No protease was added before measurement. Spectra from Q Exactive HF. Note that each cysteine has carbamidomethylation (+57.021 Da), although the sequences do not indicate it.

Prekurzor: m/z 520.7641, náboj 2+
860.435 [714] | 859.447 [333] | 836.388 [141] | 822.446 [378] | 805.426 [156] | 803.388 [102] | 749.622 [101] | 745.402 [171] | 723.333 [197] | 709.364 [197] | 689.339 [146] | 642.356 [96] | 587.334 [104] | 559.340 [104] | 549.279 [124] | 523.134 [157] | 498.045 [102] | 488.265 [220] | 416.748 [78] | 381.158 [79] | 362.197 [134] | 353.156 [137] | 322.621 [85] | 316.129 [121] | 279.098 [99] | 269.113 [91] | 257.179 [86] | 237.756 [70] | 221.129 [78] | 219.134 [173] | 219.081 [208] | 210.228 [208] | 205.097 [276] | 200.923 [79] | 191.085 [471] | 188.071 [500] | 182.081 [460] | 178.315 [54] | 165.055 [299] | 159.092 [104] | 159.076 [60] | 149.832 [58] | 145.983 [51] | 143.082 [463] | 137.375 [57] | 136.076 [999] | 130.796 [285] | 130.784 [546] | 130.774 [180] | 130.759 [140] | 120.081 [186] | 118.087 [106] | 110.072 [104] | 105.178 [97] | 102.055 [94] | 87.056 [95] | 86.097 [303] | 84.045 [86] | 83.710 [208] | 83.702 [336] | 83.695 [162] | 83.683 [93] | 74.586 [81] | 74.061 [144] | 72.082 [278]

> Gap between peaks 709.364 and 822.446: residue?
The difference is 113.082, which corresponds to leucine or isoleucine (L/I), residue mass 113.084.

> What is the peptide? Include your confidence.
SMIRVGTNY - secure, 99%

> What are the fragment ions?
182.081 [y(1)]; 709.364 [y(6)]; 822.446 [y(7)]; 219.081 [b(2)]; 488.265 [b(4)]; 587.334 [b(5)]; 745.402 [b(7)]; 859.447 [b(8)]; 279.098 [y(2)-NH3]; 805.426 [y(7)-NH3]; 191.085 [a(2)]; 559.340 [a(5)]; 72.082 [immonium V]; 74.061 [immonium T]; 86.097 [immonium L/I]; 87.056 [immonium N]; 136.076 [immonium Y]

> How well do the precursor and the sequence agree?
From the calculated m/z, 520.7633, an error of +1.5 ppm follows.

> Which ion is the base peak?
The peak at m/z 136.076 is immonium Y: the immonium ion of tyrosine.